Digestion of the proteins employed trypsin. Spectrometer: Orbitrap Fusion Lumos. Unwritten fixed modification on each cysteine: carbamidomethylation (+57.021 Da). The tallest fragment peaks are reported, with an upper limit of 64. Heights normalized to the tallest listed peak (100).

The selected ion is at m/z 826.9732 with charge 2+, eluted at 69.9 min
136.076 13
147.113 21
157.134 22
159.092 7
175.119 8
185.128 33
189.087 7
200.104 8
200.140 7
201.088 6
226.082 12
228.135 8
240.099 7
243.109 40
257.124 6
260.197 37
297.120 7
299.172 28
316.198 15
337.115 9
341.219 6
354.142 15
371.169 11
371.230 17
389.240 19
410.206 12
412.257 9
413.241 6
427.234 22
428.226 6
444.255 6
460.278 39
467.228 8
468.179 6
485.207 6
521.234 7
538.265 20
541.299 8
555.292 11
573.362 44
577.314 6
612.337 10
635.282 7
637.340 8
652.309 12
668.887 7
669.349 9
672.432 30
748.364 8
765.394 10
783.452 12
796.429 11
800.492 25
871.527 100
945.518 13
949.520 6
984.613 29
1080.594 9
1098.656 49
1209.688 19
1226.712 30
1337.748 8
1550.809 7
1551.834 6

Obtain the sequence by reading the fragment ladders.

Neutral mass 1651.932 Da (precursor m/z 826.9732, 2+).

y ions, from the C-terminus, starting at water plus a proton (19.018):
y1 147.113: +128.095 = K
y2 260.197: +113.084 = L/I
y3 389.240: +129.043 = E
y4 460.278: +71.038 = A
y5 573.362: +113.084 = L/I
y6 672.432: +99.070 = V
y7 800.492: +128.060 = Q
y8 871.527: +71.035 = A
y9 984.613: +113.086 = L/I
y10 1098.656: +114.043 = N
y11 1226.712: +128.056 = Q
From the final y ion to the full peptide (MH+): 426.23 = a gap of unknown composition

Series: b; read from: N-terminus; start: a proton (1.007):
b2 185.128: +184.121 = a gap that could be A + L/I
b3 299.172: +114.044 = N
b4 427.234: +128.062 = Q
b5 555.292: +128.058 = Q
b ion 1080.594: +525.302 = a gap of unknown composition

That gives [184.121 Da]NQQNLAQVLAELK; these steps do not settle the rest. L = Leu or Ile.

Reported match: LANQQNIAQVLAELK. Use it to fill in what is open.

LA accounts for the 184.121 gap (calc. 184.121).
Whole peptide: calculated 1651.926 Da, measured 1651.932.

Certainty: 99%
Peak labels: 871.527 (y8), 1098.656 (y10), 573.362 (y5), 243.109 (int. NQ), 460.278 (y4), 260.197 (y2), 185.128 (b2), 672.432 (y6), 1226.712 (y11), 984.613 (y9), 299.172 (b3), 800.492 (y7), 157.134 (a2), 427.234 (b4), 147.113 (y1), 538.265 (b5-NH3), 1209.688 (y11-NH3), 389.240 (y3), 371.230 (y3-H2O), 410.206 (b4-NH3), 652.309 (b6-NH3), 371.169 (int. NQQ), 555.292 (b5), 765.394 (b7-NH3), 1080.594 (b10), 412.257 (int. IAQV), 228.135 (int. NI), 1337.748 (y12-NH3), 200.104 (int. AQ), 668.887 (y12-H2O 2+), 200.140 (int. NI-CO), 413.241 (int. VLAE), 201.088 (int. AE), 341.219 (int. QVL), 257.124 (int. QQ)